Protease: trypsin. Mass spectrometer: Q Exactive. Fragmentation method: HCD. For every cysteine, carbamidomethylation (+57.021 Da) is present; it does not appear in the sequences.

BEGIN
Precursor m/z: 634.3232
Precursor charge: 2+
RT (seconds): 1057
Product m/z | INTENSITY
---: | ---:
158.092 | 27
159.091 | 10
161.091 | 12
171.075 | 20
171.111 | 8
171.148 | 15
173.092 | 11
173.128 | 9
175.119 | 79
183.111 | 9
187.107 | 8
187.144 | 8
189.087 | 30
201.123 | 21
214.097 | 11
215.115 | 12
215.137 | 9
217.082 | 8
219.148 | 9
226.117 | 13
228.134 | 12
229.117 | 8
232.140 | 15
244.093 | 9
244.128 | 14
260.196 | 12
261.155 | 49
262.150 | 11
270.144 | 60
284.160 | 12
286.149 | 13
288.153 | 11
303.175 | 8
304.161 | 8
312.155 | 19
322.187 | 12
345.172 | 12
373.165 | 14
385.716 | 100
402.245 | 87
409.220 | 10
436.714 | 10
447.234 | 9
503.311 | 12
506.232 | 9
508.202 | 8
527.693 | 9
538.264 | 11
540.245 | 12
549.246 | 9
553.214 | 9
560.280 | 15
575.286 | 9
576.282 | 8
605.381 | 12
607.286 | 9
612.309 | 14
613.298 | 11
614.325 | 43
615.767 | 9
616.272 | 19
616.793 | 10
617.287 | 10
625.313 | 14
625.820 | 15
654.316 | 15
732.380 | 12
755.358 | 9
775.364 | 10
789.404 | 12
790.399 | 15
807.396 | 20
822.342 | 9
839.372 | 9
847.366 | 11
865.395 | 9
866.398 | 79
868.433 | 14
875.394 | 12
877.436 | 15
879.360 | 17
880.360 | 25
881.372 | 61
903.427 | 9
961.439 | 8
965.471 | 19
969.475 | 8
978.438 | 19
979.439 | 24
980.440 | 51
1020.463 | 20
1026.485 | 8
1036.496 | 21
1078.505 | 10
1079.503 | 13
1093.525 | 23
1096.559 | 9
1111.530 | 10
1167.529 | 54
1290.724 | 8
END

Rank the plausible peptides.
1. (pyro)-QVTADRPDVAGR: 99%

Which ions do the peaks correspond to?
385.72 y7++, 402.25 y4, 866.40 b8, 175.12 y1, 614.33 y6, 158.09 y1-NH3, 1093.53 b11, 1036.50 b10, 965.47 b9, 312.16 b3, 232.14 y2, 625.82 precursor-H2O++ isotope, 654.32 b6, 868.43 y8-NH3, 625.31 precursor-H2O++, 286.15 y3-NH3, 228.13 internal-VAG, 215.12 y2-NH3, 284.16 a3, 538.26 b11-H2O++, 183.11 a2, 303.18 y3